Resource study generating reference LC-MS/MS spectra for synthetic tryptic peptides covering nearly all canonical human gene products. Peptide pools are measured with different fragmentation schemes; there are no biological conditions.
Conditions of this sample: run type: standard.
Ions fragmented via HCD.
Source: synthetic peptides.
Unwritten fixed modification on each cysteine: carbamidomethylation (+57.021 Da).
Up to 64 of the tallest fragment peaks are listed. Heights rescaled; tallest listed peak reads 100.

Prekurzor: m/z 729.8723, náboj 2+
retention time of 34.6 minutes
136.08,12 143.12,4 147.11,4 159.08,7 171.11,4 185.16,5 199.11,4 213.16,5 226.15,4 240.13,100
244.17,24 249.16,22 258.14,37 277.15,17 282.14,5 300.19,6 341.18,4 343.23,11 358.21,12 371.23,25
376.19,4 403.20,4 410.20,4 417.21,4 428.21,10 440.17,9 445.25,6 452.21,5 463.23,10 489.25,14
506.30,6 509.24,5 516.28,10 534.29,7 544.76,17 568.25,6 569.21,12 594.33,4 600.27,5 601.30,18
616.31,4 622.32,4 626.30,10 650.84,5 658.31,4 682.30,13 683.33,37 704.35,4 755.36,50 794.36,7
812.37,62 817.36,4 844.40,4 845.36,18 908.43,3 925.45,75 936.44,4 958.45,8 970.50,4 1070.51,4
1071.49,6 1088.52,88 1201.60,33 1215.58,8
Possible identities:
1. ASVLYIEGHMNPK (high)
Mods: none | Molecular formula: C65H103N17O19S | Monoisotopic mass: 1457.7337 Da | Error: -2.5 ppm | Matched intensity: 78% | Observed mass: 1457.730 Da | Residues whose order the peaks leave open: A1-S2
Peak labels: 240.13 b_3-H2O+ | 1088.52 y_9+ | 925.45 y_8+ | 812.37 y_7+ | 683.33 y_6+ | 258.14 b_3+ | 1201.60 y_10+ | 371.23 b_4+ | 244.17 y_2+ | 249.16 int LY-CO | 601.30 y_10++ | 544.76 y_9++ | 277.15 int LY | 489.25 y_4+ | 136.08 immonium Y | 358.21 y_3+ | 343.23 a_4+ | 516.28 b_5-H2O+ | 463.23 y_8++ | 626.30 y_5+ | 440.17 int GHMN | 1215.58 b_11+ | 794.36 y_7-H2O+ | 159.08 b_2+ | 534.29 b_5+ | 506.30 a_5+ | 1071.49 y_9-NH3+ | 300.19 int SVL | 213.16 int VL | 185.16 int VL-CO | 650.84 y_11++ | 147.11 y_1+ | 341.18 y_3-NH3+ | 970.50 b_9+ | 226.15 y_2-H2O+ | 1070.51 y_9-H2O+ | 908.43 y_8-NH3+